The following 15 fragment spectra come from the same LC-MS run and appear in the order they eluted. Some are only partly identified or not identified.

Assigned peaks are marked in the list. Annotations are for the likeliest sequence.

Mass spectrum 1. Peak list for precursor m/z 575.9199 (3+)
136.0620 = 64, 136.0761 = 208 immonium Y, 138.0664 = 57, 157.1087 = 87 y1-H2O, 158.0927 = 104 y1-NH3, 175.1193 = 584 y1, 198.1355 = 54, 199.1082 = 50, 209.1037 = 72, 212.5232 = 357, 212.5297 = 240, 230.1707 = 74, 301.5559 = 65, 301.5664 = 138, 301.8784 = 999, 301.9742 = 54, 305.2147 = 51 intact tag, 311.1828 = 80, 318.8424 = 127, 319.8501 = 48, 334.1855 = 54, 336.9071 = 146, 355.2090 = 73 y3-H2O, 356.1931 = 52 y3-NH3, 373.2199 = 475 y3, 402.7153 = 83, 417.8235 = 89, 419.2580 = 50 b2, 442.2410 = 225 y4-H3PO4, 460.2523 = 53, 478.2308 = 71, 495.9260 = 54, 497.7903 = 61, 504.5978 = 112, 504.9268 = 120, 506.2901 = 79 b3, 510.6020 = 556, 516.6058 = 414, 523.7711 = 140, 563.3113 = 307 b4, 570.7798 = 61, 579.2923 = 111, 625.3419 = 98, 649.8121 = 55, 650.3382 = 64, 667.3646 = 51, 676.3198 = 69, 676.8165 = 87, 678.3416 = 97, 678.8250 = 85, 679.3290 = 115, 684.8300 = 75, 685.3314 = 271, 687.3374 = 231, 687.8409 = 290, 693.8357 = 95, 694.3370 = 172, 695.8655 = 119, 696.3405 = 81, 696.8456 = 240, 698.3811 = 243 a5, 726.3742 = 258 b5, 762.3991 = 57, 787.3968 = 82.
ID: [TMTpro]-GGSGYHS[Phospho]RS[Phospho]PTR
How sure: 0.95
Next best: none found
Cleavages seen: 6 of 11; Protein: Serine/arginine repetitive matrix protein 2 (Srrm2, Q8BTI8)

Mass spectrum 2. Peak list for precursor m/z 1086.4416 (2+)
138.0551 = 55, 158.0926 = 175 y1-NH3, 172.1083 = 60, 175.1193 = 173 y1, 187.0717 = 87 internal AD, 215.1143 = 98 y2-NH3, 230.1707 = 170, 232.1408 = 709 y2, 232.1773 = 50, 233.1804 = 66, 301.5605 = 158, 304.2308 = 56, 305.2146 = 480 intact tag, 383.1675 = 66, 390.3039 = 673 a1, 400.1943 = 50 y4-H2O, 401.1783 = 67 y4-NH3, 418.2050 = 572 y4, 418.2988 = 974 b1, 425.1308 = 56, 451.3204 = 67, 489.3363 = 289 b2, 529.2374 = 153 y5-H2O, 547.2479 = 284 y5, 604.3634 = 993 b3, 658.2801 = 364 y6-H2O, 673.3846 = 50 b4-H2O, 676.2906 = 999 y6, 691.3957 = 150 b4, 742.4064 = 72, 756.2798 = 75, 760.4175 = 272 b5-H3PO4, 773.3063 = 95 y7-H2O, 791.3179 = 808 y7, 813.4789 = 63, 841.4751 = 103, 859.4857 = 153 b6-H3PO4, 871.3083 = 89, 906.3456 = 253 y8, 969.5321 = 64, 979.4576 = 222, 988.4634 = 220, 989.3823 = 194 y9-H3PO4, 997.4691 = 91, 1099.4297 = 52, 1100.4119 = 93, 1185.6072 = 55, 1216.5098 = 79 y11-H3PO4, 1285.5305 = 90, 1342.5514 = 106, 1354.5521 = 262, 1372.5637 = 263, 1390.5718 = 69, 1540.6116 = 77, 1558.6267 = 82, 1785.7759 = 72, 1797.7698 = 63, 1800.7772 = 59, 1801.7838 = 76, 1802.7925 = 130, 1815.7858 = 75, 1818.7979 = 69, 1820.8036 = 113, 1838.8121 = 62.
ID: [TMTpro]-IADSS[Phospho]VQT[Phospho]DDEEGEGR
How sure: 0.98
Next best: none found
Cleavages seen: 11 of 15; Protein: Protein bassoon (Bsn, O88737)

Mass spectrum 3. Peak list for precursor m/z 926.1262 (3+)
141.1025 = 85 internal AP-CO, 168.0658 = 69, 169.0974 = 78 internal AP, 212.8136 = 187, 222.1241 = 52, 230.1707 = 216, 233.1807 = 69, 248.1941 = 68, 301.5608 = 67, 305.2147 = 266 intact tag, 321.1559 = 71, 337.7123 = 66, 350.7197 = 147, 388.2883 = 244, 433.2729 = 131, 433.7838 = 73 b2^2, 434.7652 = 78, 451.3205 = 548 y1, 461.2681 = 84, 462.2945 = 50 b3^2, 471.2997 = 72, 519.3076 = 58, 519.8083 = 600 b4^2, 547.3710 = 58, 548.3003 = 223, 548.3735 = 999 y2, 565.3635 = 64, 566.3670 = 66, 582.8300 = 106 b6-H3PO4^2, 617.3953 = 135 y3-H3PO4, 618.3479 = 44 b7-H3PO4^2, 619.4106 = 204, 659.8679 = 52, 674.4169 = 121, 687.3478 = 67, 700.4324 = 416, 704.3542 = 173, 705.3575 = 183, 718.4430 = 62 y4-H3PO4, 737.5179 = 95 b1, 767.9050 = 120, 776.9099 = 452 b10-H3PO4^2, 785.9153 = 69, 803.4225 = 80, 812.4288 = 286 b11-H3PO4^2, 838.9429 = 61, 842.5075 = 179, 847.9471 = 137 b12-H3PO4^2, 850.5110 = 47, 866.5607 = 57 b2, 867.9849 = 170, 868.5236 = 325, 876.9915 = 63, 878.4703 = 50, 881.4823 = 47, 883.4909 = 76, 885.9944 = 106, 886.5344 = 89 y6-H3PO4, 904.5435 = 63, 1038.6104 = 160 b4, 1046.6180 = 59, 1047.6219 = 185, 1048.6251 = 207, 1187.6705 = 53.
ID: [TMTpro]-K[TMTpro]EGDGS[Phospho]ATTDAAPATS[Phospho]PK[TMTpro]
How sure: 0.95
Next best: none found
Cleavages seen: 6 of 17; Protein: Neuromodulin (Gap43, P06837)

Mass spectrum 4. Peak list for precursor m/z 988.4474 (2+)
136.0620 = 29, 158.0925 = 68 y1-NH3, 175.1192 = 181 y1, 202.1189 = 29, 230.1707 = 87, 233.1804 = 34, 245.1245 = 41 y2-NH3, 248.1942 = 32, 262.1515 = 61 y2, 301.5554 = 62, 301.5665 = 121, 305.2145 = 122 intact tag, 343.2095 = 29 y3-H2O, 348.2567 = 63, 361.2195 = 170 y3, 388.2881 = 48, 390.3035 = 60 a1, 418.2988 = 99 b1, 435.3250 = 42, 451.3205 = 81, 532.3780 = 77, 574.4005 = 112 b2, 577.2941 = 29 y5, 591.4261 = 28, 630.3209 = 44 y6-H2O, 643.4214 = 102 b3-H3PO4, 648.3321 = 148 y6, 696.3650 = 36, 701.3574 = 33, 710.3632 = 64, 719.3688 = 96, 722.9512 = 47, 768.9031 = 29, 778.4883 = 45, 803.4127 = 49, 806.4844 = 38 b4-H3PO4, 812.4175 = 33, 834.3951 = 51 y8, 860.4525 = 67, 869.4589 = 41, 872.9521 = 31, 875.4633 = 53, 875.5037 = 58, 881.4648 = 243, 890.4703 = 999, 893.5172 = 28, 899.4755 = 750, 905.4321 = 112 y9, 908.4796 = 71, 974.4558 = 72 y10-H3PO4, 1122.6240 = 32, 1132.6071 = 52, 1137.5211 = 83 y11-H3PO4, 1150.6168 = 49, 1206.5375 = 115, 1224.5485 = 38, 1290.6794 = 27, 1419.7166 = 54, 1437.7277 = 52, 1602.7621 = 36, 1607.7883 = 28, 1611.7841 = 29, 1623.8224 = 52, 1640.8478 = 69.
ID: [TMTpro]-LRS[Phospho]YS[Phospho]AGEASEVSR
How sure: 0.98
Next best: none found
Cleavages seen: 9 of 13; Protein: E3 ubiquitin-protein ligase HECW1 (Hecw1, Q8K4P8)

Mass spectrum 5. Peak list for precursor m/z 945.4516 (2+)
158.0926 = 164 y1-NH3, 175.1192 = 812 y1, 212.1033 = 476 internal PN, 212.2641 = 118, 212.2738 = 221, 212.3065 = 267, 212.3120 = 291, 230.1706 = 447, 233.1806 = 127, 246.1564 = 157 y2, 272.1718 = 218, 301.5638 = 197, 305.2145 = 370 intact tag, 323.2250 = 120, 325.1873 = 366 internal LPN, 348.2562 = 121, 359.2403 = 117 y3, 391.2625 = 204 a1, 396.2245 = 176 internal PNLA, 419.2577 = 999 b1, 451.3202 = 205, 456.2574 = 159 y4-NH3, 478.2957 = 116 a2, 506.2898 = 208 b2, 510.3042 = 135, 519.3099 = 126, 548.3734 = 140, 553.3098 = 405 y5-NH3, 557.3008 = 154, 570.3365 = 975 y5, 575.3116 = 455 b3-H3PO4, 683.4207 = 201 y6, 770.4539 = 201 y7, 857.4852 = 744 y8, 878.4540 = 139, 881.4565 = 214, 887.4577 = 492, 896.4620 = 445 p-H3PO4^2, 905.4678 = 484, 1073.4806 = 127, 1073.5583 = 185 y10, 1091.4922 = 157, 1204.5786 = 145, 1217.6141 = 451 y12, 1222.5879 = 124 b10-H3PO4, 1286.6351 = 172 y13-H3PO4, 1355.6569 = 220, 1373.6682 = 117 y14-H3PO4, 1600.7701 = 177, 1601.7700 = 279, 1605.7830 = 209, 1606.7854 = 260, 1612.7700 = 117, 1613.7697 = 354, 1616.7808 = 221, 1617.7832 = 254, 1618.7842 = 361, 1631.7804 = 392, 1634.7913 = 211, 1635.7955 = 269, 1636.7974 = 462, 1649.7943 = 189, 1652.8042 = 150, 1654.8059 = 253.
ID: [TMTpro]-NSS[Phospho]GSSESSLPNLAR
How sure: 0.95
Next best: none found
Cleavages seen: 11 of 14; Protein: AP2-associated protein kinase 1 (Aak1, Q3UHJ0)

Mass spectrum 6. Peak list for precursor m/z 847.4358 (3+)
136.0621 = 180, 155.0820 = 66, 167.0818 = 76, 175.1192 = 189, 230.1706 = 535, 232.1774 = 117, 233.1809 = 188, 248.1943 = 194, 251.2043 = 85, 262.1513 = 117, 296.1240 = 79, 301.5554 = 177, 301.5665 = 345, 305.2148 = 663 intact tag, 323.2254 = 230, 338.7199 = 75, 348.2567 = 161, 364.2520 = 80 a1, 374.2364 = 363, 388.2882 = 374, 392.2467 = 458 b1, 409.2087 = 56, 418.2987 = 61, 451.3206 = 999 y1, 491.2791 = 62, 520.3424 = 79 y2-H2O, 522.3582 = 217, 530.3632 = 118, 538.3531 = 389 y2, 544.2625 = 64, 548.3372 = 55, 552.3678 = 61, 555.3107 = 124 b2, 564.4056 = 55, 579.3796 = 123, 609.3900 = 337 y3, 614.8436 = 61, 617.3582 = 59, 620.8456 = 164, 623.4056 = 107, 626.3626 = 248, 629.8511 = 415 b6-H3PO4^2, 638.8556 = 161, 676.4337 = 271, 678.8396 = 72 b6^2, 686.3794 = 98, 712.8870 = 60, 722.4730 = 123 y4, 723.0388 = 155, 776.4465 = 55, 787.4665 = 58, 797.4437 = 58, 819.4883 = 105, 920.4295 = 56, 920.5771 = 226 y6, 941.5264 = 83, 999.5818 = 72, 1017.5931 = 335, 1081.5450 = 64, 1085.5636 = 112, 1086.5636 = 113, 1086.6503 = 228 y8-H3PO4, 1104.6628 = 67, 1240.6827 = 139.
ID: [TMTpro]-SYS[Phospho]SK[TMTpro]DPS[Phospho]PTLASK[TMTpro]
How sure: 0.50
Next best: [TMTpro]-SYSS[Phospho]K[TMTpro]DPS[Phospho]PTLASK[TMTpro] (confidence 0.45)
These differ only in where the modification sits.
Protein: Signal-induced proliferation-associated 1-like protein 1 (Sipa1l1, Q8C0T5)

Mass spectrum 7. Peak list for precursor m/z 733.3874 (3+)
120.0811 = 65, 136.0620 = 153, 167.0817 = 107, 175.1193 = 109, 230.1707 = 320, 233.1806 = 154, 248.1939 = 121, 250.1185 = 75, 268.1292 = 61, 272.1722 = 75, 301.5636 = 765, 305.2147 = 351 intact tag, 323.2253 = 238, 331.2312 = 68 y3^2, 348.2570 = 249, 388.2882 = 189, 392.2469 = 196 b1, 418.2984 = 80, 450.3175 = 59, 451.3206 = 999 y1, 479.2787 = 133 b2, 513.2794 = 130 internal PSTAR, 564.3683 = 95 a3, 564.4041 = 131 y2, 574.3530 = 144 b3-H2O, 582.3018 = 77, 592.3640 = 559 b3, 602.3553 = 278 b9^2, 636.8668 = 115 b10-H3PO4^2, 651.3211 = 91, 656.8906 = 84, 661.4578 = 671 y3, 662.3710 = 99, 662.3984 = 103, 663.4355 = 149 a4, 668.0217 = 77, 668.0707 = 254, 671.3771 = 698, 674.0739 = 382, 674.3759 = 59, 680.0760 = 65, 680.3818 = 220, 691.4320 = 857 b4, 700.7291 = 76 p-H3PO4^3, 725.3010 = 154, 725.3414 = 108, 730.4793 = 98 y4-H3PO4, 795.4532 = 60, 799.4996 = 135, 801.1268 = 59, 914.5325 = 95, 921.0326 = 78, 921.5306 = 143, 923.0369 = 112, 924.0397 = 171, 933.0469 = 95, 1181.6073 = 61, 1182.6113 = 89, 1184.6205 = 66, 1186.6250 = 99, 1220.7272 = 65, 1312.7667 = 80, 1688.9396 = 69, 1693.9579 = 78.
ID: [TMTpro]-SSLVPSTARS[Phospho]S[Phospho]PIK[TMTpro]
How sure: 0.90
Next best: none found
Cleavages seen: 8 of 13; Protein: Serine/arginine repetitive matrix protein 4 (Srrm4, Q8BKA3)

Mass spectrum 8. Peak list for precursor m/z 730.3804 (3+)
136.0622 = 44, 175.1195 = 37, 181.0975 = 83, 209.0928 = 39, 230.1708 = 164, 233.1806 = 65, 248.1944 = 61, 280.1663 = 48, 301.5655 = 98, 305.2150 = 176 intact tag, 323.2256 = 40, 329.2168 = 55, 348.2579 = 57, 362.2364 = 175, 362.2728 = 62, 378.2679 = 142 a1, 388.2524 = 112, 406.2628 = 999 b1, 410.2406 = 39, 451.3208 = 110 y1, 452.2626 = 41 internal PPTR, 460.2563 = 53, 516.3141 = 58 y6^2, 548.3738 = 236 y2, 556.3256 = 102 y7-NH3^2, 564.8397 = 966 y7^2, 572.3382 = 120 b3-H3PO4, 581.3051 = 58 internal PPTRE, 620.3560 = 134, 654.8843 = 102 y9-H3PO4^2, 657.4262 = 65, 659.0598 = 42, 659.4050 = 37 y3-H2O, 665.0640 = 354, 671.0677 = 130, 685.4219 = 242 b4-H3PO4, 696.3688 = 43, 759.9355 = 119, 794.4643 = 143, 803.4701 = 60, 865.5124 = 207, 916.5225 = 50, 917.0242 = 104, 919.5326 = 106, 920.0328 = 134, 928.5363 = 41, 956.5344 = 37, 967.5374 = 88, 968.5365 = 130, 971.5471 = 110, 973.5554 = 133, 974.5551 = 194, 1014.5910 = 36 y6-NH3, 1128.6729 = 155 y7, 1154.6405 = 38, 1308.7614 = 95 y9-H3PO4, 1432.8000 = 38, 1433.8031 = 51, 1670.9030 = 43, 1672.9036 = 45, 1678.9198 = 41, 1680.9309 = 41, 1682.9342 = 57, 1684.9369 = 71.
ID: [TMTpro]-TPS[Phospho]LPT[Phospho]PPTREPK[TMTpro]
How sure: 0.85
Next best: [TMTpro]-T[Phospho]PSLPT[Phospho]PPTREPK[TMTpro] (confidence 0.10)
These differ only in where the modification sits.
Cleavages seen: 5 of 12; Protein: Microtubule-associated protein tau (Mapt, P10637)

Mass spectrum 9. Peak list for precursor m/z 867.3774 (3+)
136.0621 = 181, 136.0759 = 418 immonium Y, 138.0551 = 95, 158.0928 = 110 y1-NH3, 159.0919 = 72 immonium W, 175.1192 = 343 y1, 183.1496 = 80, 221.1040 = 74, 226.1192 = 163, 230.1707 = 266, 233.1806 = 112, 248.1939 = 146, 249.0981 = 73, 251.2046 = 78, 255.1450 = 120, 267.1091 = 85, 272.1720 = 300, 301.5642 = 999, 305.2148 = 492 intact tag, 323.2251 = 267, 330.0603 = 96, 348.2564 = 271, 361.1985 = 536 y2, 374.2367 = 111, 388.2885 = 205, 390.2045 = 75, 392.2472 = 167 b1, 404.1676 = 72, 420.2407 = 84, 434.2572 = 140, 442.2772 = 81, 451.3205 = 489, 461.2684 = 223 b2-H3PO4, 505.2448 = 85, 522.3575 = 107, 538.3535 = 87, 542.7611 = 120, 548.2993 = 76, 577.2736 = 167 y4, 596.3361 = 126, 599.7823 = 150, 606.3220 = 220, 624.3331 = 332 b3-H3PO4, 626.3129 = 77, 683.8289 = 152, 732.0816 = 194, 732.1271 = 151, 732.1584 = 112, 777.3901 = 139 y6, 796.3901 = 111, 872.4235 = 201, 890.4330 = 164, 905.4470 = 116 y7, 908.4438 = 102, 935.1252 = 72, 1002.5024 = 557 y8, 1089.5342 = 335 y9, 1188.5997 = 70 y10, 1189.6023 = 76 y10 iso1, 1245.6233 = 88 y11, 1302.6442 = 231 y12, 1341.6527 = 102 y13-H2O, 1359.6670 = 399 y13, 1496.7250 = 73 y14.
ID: [TMTpro]-SS[Phospho]YSS[Phospho]QHGGGVSPQSLSEWR
How sure: 0.45
Next best: [TMTpro]-SS[Phospho]YS[Phospho]SQHGGGVSPQSLSEWR (confidence 0.30); [TMTpro]-SSYS[Phospho]S[Phospho]QHGGGVSPQSLSEWR (confidence 0.15)
These differ only in where the modification sits.
Protein: Membrane-associated phosphatidylinositol transfer protein 1 (Pitpnm1, O35954)

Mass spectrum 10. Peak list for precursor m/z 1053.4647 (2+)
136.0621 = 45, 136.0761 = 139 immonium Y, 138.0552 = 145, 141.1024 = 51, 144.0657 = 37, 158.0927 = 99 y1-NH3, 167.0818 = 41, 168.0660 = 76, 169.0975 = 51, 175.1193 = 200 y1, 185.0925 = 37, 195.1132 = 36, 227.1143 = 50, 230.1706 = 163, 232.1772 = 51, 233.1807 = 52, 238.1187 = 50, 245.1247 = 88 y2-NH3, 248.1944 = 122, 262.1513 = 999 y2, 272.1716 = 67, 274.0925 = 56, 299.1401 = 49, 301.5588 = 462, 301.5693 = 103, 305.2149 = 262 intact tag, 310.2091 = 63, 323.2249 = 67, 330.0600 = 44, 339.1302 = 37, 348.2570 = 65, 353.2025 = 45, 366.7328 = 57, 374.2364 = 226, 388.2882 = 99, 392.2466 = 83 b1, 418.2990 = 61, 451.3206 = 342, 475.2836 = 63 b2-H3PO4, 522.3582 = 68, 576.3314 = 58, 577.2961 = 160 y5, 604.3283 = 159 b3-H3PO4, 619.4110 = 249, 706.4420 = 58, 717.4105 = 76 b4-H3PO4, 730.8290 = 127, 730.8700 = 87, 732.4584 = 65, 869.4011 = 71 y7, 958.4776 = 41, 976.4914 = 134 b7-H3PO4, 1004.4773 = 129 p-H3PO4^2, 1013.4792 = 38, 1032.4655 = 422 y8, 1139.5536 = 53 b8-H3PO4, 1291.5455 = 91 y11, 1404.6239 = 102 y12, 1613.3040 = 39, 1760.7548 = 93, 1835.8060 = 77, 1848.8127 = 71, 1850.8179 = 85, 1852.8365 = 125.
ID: [TMTpro]-ST[Phospho]ELGSDYYELSDSR
How sure: 0.75
Next best: [TMTpro]-S[Phospho]TELGSDYYELSDSR (confidence 0.25)
These differ only in where the modification sits.
Protein: Microtubule-associated protein 2 (Map2, P20357)

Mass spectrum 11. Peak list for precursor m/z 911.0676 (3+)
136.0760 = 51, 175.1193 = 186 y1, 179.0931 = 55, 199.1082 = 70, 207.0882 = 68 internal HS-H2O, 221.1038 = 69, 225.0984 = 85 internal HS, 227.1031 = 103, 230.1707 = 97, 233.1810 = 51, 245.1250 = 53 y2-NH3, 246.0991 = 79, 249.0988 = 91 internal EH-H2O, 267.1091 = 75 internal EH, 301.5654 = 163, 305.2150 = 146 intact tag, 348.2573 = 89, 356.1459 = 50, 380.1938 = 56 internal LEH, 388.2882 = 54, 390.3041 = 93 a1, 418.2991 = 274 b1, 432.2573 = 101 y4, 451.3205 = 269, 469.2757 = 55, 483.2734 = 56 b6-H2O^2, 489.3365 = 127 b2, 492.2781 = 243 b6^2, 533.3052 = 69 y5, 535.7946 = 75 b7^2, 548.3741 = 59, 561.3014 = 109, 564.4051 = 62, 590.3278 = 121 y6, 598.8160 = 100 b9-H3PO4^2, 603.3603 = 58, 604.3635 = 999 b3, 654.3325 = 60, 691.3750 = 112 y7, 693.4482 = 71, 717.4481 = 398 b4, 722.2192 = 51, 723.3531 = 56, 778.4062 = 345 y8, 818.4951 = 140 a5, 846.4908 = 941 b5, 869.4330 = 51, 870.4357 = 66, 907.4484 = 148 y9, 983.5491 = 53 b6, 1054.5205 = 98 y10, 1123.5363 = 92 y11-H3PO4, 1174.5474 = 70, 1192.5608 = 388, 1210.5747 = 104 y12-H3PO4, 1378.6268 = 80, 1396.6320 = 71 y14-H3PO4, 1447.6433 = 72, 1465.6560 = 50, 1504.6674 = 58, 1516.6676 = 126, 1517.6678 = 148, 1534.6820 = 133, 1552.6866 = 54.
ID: [TMTpro]-LADLEHSS[Phospho]GESS[Phospho]FESTGTGLSR
How sure: 0.75
Next best: [TMTpro]-LADLEHS[Phospho]SGESS[Phospho]FESTGTGLSR (confidence 0.10); [TMTpro]-LADLEHSS[Phospho]GES[Phospho]SFESTGTGLSR (confidence 0.10)
These differ only in where the modification sits.
Protein: Transcription factor HIVEP2 (Hivep2, Q3UHF7)

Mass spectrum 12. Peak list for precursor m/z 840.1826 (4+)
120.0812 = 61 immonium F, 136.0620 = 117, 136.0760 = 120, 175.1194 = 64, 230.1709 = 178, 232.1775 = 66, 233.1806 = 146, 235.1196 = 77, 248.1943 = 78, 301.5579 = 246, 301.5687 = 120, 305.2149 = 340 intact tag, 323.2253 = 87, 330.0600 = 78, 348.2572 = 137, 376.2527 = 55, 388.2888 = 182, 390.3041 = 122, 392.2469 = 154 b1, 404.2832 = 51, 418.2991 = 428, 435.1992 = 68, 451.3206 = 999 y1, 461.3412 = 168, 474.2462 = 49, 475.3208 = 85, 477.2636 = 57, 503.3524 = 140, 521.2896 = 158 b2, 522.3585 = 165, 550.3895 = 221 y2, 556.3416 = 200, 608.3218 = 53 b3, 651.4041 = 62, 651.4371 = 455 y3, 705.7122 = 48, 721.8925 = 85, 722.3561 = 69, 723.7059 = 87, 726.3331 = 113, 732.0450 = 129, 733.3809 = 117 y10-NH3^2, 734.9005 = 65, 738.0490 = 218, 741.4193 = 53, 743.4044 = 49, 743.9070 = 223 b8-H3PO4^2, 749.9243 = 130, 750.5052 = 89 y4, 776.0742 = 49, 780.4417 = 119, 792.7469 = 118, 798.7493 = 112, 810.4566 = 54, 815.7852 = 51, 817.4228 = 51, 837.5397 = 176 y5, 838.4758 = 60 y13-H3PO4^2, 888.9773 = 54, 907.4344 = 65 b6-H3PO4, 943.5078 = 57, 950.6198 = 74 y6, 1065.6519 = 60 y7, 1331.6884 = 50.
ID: [TMTpro]-SESTS[Phospho]EFK[TMTpro]PGHS[Phospho]LHDLSVTVK[TMTpro]
How sure: 0.55
Next best: [TMTpro]-SEST[Phospho]SEFK[TMTpro]PGHS[Phospho]LHDLSVTVK[TMTpro] (confidence 0.40)
These differ only in where the modification sits.
Protein: Probable G-protein coupled receptor 34 (Gpr34, Q9R1K6)

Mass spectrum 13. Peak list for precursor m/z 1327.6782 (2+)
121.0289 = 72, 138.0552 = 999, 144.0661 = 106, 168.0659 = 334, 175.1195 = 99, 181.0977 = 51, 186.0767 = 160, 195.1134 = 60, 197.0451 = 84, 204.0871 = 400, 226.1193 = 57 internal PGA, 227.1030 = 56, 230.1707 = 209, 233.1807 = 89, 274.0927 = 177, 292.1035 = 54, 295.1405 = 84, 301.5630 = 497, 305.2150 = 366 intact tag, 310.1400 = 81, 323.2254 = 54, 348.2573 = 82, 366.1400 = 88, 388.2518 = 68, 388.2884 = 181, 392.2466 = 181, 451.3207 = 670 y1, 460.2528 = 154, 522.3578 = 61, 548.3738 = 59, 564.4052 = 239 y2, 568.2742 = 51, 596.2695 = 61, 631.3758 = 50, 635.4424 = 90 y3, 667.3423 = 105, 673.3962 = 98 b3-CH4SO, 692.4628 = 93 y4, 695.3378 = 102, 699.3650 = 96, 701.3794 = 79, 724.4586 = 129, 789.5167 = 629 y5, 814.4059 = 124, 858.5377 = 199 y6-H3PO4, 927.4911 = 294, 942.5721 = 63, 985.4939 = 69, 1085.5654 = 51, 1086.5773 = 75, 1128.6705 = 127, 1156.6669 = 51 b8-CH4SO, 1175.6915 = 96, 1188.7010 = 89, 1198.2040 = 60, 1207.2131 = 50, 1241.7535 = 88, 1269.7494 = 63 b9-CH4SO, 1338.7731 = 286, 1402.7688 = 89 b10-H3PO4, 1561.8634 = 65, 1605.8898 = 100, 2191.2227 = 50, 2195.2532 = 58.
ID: [TMTpro]-M[Oxidation]ERPSISVIS[Phospho]PTS[Phospho]PGALK[TMTpro]
How sure: 0.40
Next best: [TMTpro]-M[Oxidation]ERPS[Phospho]ISVISPTS[Phospho]PGALK[TMTpro] (confidence 0.20); [TMTpro]-M[Oxidation]ERPSIS[Phospho]VISPTS[Phospho]PGALK[TMTpro] (confidence 0.20); something unlisted (confidence 0.20)
These differ only in where the modification sits.
Protein: Regulating synaptic membrane exocytosis protein 1 (Rims1, Q99NE5)

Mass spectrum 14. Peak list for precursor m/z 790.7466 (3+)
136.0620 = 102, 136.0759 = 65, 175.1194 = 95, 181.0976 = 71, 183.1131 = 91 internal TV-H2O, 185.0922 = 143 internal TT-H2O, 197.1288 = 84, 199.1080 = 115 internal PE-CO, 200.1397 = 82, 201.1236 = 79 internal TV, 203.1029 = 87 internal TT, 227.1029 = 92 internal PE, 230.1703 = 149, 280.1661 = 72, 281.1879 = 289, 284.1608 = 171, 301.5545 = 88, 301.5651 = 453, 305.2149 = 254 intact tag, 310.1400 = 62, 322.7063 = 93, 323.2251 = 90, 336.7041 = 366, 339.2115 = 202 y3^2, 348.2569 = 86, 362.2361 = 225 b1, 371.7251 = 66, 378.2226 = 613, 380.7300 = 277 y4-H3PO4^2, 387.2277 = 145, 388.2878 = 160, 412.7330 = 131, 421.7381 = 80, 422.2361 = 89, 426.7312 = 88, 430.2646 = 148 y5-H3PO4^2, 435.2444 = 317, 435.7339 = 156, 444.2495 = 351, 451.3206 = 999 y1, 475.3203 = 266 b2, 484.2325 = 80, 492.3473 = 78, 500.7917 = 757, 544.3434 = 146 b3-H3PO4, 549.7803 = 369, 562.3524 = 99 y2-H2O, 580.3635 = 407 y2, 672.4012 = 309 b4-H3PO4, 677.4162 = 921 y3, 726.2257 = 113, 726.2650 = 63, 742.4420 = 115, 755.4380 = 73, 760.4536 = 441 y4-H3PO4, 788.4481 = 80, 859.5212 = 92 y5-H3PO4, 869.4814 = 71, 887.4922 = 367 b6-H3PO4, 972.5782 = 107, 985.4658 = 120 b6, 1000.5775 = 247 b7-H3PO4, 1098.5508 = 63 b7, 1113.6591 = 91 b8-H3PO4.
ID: [TMTpro]-GIS[Phospho]QTNLITTVT[Phospho]PEK[TMTpro]
How sure: 0.90
Next best: [TMTpro]-GISQT[Phospho]NLITTVT[Phospho]PEK[TMTpro] (confidence 0.10)
These differ only in where the modification sits.
Cleavages seen: 7 of 14

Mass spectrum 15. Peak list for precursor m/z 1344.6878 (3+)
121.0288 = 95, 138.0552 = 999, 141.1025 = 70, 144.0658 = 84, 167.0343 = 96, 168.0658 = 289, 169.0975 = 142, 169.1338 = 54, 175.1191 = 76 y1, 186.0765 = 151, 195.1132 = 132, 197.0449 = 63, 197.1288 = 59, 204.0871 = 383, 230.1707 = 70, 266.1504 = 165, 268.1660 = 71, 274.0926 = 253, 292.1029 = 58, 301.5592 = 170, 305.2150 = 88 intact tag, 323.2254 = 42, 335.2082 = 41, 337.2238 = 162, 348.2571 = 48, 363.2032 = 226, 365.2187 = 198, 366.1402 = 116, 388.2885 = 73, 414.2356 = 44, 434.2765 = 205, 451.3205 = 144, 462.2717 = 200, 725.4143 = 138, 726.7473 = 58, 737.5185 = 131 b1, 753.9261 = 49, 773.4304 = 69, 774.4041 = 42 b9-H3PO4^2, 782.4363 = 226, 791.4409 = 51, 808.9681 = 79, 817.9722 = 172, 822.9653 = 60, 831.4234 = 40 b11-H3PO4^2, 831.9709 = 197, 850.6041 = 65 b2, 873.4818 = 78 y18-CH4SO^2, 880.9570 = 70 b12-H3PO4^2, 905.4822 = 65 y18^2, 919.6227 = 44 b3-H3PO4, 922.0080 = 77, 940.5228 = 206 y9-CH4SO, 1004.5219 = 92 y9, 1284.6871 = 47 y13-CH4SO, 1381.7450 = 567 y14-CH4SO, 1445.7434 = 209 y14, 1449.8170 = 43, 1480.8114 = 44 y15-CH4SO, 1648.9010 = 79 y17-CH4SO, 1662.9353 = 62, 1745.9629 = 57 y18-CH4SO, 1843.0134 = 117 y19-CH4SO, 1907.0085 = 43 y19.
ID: [TMTpro]-K[TMTpro]LS[Phospho]TTGS[Phospho]SDGGVPVAPPPAVPSSGLPASVM[Oxidation]TNIR
How sure: 0.20
Next best: [TMTpro]-K[TMTpro]LS[Phospho]TTGSS[Phospho]DGGVPVAPPPAVPSSGLPASVM[Oxidation]TNIR (confidence 0.20); [TMTpro]-K[TMTpro]LS[Phospho]TT[Phospho]GSSDGGVPVAPPPAVPSSGLPASVM[Oxidation]TNIR (confidence 0.10); [TMTpro]-K[TMTpro]LS[Phospho]T[Phospho]TGSSDGGVPVAPPPAVPSSGLPASVM[Oxidation]TNIR (confidence 0.10); something unlisted (confidence 0.40)
These differ only in where the modification sits.

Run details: The analysed material came from Mus musculus. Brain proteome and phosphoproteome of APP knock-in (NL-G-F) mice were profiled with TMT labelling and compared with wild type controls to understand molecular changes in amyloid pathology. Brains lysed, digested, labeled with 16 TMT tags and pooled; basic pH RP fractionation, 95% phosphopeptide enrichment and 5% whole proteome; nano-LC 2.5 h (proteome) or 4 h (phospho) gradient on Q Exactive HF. Sample details: material: brain. The digest was prepared with trypsin. Spectra were acquired by HCD fragmentation; the instrument was Q Exactive HF.